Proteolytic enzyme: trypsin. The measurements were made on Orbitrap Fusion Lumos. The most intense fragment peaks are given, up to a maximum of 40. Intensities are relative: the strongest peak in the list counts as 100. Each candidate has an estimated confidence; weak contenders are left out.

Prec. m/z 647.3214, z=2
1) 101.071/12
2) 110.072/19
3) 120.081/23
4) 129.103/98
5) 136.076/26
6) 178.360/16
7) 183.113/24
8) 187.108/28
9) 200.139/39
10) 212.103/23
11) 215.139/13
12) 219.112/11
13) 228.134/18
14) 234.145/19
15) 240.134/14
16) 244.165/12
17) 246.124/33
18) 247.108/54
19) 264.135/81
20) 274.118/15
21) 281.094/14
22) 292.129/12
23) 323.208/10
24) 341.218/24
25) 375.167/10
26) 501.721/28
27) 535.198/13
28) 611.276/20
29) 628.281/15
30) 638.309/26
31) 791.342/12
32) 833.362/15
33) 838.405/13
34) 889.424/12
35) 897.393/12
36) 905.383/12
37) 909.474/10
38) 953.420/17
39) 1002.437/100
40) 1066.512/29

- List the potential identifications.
  1) QVLDNLTM(+15.99)EKS, 99%

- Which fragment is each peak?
  a(1) at 101.07; a(2) at 200.14; b(2) at 228.13; y(2) at 234.15; b(3)-H2O at 323.21; b(3) at 341.22; y(5) at 611.28; prec-H2O 2+ at 638.31; y(7) at 838.41; y(8)-CH4SO at 889.42; y(8) at 953.42; y(9) at 1066.51

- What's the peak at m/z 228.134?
  It is b(2) at m/z 228.134: the first 2 residues (QV), charge 1+.

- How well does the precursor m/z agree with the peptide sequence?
  Compared with the calculated m/z (647.3214), the error amounts to 0.0 ppm.

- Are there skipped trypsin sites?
  1, located after K10.